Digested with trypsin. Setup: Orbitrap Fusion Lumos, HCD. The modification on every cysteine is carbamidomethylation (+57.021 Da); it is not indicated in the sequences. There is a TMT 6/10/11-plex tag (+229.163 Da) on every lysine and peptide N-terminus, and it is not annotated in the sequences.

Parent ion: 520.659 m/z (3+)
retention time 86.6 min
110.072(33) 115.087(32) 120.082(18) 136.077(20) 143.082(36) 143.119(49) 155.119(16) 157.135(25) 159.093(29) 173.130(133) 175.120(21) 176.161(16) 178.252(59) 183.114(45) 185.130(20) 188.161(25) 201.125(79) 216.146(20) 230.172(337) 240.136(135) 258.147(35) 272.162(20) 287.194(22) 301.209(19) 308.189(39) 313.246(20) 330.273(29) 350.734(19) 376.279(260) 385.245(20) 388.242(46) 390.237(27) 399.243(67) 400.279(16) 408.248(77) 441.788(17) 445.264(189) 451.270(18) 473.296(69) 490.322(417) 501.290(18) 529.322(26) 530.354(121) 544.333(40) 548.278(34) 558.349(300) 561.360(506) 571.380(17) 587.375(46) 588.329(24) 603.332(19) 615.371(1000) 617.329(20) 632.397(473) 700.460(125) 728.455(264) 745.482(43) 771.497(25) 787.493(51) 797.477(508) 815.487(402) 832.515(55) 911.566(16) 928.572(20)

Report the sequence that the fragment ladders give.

The precursor at m/z 520.659 with charge 3+ has a neutral mass of 1558.955 Da.

The y ions, taken from the C-terminus, build up from water plus a proton (19.018):
y1 376.279: +357.261 = K(+229.16)
y2 490.322: +114.043 = N
y3 561.360: +71.038 = A
y4 632.397: +71.037 = A
y5 745.482: +113.085 = L/I
y6 832.515: +87.033 = S
The whole peptide (MH+) lies 727.45 above the last y ion, matching a stretch that the mass alone does not identify

The b ions, taken from the N-terminus, build up from a proton (1.007):
b1 287.194: +286.187 = G with the terminal +229.16
b2 388.242: +101.048 = T
b3 445.264: +57.022 = G
b4 558.349: +113.085 = L/I
b5 615.371: +57.022 = G
b6 728.455: +113.084 = L/I
b7 815.487: +87.032 = S
b8 928.572: +113.085 = L/I

The peptide matched here is GTGLGISIAANK; its mass is calculated as 1558.945 Da. The masses do not tell L from I, so that choice is not read from the ladders.

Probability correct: 99%
Assignments: int(AA-CO) (115.087) | int(AA) (143.082) | int(IA-CO) (157.135) | int(IS-CO) (173.130) | int(IS-H2O) (183.114) | int(IA) (185.130) | int(IS) (201.125) | cleaved tag (230.172) | int(GIS-H2O) (240.136) | int(GIS) (258.147) | int(TGL) (272.162) | b1 (287.194) | y4-NH3 2+ (308.189) | y1 (376.279) | int(ISIA) (385.245) | b2 (388.242) | y6-NH3 2+ (408.248) | b3 (445.264) | y2 (490.322) | a4 (530.354) | y3-NH3 (544.333) | b4 (558.349) | y3 (561.360) | a5 (587.375) | b5 (615.371) | y4 (632.397) | a6 (700.460) | b6 (728.455) | y5 (745.482) | a7 (787.493) | b7-H2O (797.477) | b7 (815.487) | y6 (832.515) | b8 (928.572)